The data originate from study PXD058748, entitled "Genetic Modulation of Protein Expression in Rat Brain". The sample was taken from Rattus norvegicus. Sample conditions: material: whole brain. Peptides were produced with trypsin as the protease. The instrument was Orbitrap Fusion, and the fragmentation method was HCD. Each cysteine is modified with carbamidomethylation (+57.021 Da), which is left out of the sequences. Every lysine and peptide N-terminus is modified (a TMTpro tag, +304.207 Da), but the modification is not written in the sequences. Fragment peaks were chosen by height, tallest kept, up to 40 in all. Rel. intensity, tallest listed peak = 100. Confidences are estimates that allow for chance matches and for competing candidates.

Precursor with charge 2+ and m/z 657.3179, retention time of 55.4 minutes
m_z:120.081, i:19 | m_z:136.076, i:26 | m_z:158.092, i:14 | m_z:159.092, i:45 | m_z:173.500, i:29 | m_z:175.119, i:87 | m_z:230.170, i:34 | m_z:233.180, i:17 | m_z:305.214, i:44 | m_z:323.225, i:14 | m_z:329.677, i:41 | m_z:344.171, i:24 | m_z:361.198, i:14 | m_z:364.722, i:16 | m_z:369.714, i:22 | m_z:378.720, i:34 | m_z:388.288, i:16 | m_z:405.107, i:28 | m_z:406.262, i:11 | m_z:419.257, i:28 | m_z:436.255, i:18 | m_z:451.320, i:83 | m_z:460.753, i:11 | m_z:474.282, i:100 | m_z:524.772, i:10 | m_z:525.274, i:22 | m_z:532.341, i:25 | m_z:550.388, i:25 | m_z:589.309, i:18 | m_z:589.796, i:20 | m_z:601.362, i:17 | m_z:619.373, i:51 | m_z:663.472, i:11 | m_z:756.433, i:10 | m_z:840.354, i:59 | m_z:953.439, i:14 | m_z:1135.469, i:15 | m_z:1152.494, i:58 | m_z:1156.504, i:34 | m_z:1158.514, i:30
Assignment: MCEDLWR
Confidence: 99%
Precursor mass error: -1.2 ppm | Protein match: UDP-glucose 4-epimerase (Gale, P18645) | Position in protein: 328-334 | Taxon: Rattus norvegicus | Measured neutral mass: 1312.621 Da
Fragment ions: y1 = 175.12 | y2 = 361.20 | y3 = 474.28 | y4 = 589.31 | b1 = 436.26 | b4 = 840.35 | b5 = 953.44 | y1-NH3 = 158.09 | y2-NH3 = 344.17 | int. CED = 405.11 | imm(W) = 159.09 | whole tag = 305.21